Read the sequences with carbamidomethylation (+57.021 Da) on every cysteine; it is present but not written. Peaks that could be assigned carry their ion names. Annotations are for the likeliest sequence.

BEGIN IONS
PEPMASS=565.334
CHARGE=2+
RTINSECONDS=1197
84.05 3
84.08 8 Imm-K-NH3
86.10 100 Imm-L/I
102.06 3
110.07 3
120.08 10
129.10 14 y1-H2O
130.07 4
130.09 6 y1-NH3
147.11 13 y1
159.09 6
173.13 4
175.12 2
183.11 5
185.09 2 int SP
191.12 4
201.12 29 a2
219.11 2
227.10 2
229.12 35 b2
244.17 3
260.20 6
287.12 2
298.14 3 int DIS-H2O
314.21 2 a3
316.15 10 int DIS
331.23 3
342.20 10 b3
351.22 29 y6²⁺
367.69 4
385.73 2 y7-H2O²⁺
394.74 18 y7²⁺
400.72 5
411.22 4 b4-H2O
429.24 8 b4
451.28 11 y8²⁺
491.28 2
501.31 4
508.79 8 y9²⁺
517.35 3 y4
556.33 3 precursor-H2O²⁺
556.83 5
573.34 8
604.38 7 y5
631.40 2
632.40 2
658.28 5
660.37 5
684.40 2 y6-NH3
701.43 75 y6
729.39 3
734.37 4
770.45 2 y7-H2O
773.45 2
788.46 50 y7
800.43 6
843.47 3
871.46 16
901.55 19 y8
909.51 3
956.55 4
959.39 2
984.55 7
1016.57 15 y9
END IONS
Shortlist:
* IDISPSTLRK (secure, 99%)
Mods: none; Molecular formula: C49H88N14O16; Cleavages seen: 7 of 9; Residues whose order the peaks leave open: T7-R9

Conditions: The sample was obtained from Homo sapiens. The sample: strain: HEK293T; material: cells; treatment: MAGED2 R446C bait; genotype: MAGED2 R446C. enzyme=trypsin. Tandem mass spectra were obtained by HCD.